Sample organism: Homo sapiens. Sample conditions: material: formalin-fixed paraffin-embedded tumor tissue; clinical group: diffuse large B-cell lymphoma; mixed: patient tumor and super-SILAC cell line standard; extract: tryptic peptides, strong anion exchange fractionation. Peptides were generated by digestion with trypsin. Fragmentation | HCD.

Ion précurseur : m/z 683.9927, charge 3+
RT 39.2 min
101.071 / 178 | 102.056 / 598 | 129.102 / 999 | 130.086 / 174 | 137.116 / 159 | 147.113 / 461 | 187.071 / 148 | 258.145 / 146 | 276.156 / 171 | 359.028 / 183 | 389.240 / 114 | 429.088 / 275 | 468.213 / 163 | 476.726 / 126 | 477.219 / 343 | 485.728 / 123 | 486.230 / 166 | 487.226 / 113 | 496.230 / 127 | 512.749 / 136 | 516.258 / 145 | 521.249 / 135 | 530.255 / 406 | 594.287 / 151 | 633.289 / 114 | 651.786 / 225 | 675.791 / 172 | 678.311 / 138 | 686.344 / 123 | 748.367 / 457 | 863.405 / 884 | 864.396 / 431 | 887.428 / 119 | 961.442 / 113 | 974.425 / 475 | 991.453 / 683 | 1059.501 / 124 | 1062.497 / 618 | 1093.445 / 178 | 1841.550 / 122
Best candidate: KKQGEDNSTAQDTEELEK
How sure: very strong
Modified residues: none
Formula: C82H136N24O37
Calculated monoisotopic mass: 2048.9498 Da
Precursor mass error: +3.1 ppm
Explained intensity: 74%
Backbone bonds with an ion: 11 of 17
Protein match: Protein LYRIC (MTDH, Q86UE4)
Location: 450-467
Organism: Homo sapiens
Assigned peaks: [(101.071, "immonium Q"), (102.056, "immonium E"), (129.102, "b2++"), (130.086, "y1-NH3"), (147.113, "y1"), (187.071, "internal GE"), (258.145, "y2-H2O"), (276.156, "y2"), (389.240, "y3"), (485.728, "b9-H2O++"), (486.230, "b9-NH3++"), (487.226, "y8-H2O++"), (496.230, "y8++"), (521.249, "b10-H2O++"), (530.255, "b10++"), (594.287, "b11++"), (678.311, "parent-NH3+++"), (686.344, "b6"), (748.367, "y6"), (863.405, "y7"), (887.428, "b8"), (961.442, "y17++"), (974.425, "y8-NH3"), (991.453, "y8"), (1059.501, "b10"), (1062.497, "y9")]